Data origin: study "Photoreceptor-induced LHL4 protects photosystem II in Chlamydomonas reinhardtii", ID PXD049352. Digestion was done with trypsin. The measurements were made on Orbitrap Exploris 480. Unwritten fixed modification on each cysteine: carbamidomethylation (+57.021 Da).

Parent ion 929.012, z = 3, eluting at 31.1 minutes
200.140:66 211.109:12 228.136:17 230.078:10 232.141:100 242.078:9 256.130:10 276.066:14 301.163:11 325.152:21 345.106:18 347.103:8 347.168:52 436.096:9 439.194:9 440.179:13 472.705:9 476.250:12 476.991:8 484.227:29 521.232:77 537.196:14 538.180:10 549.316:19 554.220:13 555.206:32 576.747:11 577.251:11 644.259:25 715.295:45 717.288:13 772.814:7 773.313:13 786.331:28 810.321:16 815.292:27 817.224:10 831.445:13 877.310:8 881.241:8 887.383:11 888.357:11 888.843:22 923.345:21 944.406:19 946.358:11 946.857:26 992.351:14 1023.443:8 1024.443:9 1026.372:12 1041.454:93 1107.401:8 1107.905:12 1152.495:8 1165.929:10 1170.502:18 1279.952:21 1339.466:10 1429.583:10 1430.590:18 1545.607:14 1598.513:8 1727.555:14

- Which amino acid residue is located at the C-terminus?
  Arginine [R].

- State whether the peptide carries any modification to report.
  Yes - deamidation on N23.

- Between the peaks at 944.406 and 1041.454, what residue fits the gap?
  The gap comes to 97.048. The residue that fits is proline (P), residue mass 97.053.

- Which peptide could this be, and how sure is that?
  QVNDDYCDCADGSDEPGTAACHN[+0.9840]GR
Probability correct: 99%

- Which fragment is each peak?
  200.140: a2
211.109: b2-NH3
228.136: b2
230.078: internal-ND
232.141: y2
256.130: internal-PGT
276.066: internal-CD
325.152: b3-NH3
345.106: internal-NDD
347.103: internal-DCA
347.168: y3
436.096: internal-CDC
439.194: b4-H2O
440.179: b4-NH3
472.705: y9++
484.227: y4
521.232: y10++
554.220: b5-H2O
555.206: b5-NH3
576.747: y11-H2O++
577.251: y11-H2O++ iso1
644.259: y5
715.295: y6
717.288: b6-H2O
772.814: y15++
773.313: y15++ iso1
786.331: y7
815.292: y22+++
877.310: b7-H2O
887.383: y8
923.345: precursor-NH3+++
944.406: y9
992.351: b8-H2O
1023.443: y10-H2O
1024.443: y10-H2O iso1
1041.454: y10
1107.401: y20++
1107.905: y20++ iso1
1152.495: y11-H2O
1170.502: y11
1429.583: y14
1598.513: b14-NH3
1727.555: b15-NH3